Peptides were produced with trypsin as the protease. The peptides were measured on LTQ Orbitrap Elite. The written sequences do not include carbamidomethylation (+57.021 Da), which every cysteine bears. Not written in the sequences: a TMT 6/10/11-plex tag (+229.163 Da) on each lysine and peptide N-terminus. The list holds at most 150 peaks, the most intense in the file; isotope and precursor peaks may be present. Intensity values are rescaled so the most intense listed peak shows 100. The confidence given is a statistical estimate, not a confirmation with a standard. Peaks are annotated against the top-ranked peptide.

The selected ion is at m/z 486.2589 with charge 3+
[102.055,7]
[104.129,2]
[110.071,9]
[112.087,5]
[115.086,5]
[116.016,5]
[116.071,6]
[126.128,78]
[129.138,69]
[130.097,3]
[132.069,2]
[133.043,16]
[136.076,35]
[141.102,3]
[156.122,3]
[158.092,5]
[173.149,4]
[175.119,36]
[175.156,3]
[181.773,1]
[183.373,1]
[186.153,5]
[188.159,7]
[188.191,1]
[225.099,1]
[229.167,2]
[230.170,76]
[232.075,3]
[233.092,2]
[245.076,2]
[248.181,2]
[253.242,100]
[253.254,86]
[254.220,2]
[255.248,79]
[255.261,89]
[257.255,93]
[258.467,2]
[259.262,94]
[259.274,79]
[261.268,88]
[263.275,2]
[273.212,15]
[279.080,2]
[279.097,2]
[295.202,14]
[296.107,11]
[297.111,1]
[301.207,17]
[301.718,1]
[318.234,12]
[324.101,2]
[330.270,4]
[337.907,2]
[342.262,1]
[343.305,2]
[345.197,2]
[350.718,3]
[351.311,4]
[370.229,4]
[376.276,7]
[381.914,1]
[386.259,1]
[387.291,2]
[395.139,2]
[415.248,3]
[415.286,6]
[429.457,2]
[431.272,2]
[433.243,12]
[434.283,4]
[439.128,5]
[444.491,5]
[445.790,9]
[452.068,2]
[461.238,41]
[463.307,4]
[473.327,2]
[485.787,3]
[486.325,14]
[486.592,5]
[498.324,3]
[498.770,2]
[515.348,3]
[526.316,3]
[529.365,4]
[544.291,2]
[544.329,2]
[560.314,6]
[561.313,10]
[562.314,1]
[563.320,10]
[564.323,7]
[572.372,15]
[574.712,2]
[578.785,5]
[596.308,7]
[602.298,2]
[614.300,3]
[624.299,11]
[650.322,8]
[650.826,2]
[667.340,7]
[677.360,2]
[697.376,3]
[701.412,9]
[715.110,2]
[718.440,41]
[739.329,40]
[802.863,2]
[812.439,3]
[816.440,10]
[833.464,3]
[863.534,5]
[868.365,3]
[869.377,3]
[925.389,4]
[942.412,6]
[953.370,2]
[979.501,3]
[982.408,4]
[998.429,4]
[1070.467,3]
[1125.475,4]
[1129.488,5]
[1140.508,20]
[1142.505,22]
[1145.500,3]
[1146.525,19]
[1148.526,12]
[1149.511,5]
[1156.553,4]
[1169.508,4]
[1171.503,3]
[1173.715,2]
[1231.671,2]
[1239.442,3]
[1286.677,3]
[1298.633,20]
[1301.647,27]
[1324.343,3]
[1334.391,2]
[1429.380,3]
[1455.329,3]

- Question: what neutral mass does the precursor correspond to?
  It is 1455.755 Da, since (m/z − 1.00728) × 3 gives that value.

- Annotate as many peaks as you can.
  126.128 reporter ion, 230.170 intact tag, 129.138 reporter ion, 461.238 b2, 718.440 y4, 739.329 b4, 175.119 y1, 136.076 imm(Y), 301.207 b1, 133.043 imm(C(cam)), 273.212 a1, 572.372 y3-NH3, 295.202 y3++, 433.243 a2, 624.299 b3, 816.440 y5-NH3, 701.412 y4-NH3, 102.055 imm(E), 596.308 a3, 112.087 imm(R-NH3), 578.785 y7++, 158.092 y1-NH3, 439.128 int. CYD, 925.389 b6, 1156.553 y7, 515.348 y2-NH3, 868.365 b5, 526.316 int. EGK-H2O, 833.464 y5, 979.501 y6-NH3, 350.718 y4-H2O++, 544.329 int. EGK, 498.770 y6++

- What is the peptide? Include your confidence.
  ACYDEGKR
Match confidence: near certain
Also possible: none